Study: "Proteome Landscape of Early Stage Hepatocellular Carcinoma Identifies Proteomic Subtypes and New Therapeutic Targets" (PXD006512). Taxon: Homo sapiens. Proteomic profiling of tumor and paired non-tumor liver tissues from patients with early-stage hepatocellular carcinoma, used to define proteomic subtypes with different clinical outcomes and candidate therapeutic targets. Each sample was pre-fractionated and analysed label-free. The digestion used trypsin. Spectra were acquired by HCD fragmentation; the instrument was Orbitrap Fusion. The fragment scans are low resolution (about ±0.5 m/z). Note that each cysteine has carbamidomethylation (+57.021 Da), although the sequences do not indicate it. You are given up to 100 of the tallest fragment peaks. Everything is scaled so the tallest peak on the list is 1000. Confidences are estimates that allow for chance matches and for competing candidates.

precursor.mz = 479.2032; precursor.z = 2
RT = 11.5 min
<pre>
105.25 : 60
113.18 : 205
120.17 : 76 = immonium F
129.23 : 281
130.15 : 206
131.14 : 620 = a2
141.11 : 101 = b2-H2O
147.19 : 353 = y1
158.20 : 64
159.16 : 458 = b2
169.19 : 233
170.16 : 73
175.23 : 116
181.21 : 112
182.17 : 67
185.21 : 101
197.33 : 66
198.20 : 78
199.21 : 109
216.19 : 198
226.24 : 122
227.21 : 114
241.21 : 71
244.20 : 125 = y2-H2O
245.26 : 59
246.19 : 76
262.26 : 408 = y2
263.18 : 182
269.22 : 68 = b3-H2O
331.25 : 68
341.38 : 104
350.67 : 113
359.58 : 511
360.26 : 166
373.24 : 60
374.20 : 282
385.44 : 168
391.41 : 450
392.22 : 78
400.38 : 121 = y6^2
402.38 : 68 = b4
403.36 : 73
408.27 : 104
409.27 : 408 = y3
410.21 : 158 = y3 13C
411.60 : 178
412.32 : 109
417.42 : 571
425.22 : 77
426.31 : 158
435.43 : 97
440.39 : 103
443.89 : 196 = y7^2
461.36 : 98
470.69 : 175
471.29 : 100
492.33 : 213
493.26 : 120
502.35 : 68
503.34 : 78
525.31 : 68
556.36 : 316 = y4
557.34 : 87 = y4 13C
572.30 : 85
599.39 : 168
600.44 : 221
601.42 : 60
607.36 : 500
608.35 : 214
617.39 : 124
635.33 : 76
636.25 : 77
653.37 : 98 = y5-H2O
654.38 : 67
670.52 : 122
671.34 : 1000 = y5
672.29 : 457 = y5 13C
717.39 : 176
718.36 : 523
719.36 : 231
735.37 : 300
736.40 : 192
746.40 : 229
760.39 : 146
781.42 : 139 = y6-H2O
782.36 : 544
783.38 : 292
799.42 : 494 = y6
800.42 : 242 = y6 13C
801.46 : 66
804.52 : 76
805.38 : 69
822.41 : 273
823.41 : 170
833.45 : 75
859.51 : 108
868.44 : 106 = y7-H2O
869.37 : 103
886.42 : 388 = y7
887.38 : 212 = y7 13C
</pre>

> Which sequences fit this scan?
1. ASQDM[Oxidation]FDK	99%

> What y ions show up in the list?
y1, y2, y3, y4, y5, y6 and y7.

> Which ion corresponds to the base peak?
Ion y5 is the peak at m/z 671.34: the last 5 residues (DMFDK), charge 1+.